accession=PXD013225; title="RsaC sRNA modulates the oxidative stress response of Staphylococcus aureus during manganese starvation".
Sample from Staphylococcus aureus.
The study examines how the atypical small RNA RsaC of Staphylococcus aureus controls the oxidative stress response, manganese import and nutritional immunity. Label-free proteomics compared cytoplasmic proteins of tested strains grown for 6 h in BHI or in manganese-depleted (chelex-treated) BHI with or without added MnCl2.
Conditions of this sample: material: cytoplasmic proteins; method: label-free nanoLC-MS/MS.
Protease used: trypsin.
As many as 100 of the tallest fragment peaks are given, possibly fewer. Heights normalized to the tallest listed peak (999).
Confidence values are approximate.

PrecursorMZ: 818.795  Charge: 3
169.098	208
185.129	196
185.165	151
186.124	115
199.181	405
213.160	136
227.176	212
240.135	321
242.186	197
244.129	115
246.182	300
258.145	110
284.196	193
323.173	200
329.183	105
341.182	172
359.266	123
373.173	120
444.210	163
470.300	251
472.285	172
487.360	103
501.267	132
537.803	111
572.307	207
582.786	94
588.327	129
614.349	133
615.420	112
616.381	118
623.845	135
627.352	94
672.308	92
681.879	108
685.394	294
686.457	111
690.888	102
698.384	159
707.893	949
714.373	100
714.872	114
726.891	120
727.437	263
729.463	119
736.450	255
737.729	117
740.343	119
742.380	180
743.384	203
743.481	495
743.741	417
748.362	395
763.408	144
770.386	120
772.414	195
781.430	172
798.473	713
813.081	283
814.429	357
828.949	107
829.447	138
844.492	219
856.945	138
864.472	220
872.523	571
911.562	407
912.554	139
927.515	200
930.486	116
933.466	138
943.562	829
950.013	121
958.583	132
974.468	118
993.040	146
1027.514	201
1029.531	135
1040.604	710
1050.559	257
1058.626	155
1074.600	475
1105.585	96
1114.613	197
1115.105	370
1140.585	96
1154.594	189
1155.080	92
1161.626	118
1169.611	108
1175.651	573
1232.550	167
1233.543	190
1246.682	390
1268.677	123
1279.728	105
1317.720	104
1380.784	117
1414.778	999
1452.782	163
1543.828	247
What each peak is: 1414.78 y14; 707.89 y14 2+; 943.56 y9; 798.47 b8; 1040.60 b10; 1175.65 y11; 872.52 y8; 743.48 y7; 1074.60 y10; 911.56 b9; 199.18 a2; 1246.68 y12; 240.14 int PAA; 246.18 y2; 727.44 b7; 1050.56 y21 2+; 470.30 b4; 1543.83 y15; 864.47 y17 2+; 227.18 b2; 169.10 int PA; 1114.61 y22 2+; 242.19 int LK; 185.13 int LA; 772.41 y15 2+; 472.29 y9 2+; 341.18 int PAAT; 185.17 int IV-CO; 993.04 y20 2+; 763.41 y15-H2O 2+; 829.45 y16 2+ isotope; 213.16 int IV; 623.85 y12 2+; 614.35 b6; 588.33 y11 2+; 359.27 y3; 373.17 int DSGL; 1380.78 b14; 244.13 int KD; 615.42 y5; 537.80 y10 2+; 686.46 y6; 258.15 int SGL; 681.88 b14-H2O 2+; 828.95 y16 2+; 1279.73 b13; 329.18 int SGLA; 1317.72 y13; 487.36 y4; 690.89 b14 2+; 1105.59 y22-H2O 2+
Proposed peptide: ILKDSGLAIEPAATMAEGAQKIVK
Estimated confidence: firm, 99%
Modifications: none
Molecular formula: C108H188N28O34S
Explained intensity: 62%
Bonds covered: 20 of 23
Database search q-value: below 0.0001
Protein: Succinate--CoA ligase [ADP-forming] subunit beta (sucC, P66871)
Residues: 360-383
Organism: Staphylococcus aureus
Precursor neutral mass: 2453.363 Da
Order not shown by the fragments: S5-G6, V23-K24